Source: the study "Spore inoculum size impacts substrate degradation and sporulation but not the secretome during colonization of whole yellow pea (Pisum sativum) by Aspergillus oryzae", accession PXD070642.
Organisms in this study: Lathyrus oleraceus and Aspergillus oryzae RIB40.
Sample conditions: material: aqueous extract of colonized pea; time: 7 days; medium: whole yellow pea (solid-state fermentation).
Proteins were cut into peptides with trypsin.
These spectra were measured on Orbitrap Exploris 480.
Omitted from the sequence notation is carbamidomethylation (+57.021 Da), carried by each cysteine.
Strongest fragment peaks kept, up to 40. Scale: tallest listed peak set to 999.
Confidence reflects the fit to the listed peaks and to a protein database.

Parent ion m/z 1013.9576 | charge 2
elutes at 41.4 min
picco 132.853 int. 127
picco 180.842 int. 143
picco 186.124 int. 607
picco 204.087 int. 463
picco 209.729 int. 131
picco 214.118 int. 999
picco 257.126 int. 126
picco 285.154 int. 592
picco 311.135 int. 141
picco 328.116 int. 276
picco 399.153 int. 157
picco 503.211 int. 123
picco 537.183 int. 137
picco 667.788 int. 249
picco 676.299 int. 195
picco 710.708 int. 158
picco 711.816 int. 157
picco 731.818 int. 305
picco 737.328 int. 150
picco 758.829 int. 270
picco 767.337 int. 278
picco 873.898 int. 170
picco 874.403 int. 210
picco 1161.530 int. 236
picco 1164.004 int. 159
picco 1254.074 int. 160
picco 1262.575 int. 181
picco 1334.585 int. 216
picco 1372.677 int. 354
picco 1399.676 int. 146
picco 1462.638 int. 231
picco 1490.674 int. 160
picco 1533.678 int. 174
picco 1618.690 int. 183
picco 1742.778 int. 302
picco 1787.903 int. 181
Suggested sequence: NVAPDDPDHSITGGNQQVY (probable, 90%)
Modifications: none | Chemical formula: C85H127N25O33 | Precursor error: -1.1 ppm | Intensity explained: 49% | Protein match: DNA, SC103 (AO090103000073, Q2TYX2) | Position in protein: 158-176 | Protein's organism: Aspergillus oryzae | Termini: one end was not made by the enzyme
Matched peaks:
* 1742.78 = y16
* 214.12 = b2
* 285.15 = b3
* 1161.53 = b11
* 1262.58 = b12
* 1490.67 = b15
* 1618.69 = b16
* 873.90 = b17++
* 737.33 = b15-NH3++
* 186.12 = a2
* 257.13 = QQ internal
* 328.12 = PDD internal
* 399.15 = APDD internal
* 874.40 = b17++ isotope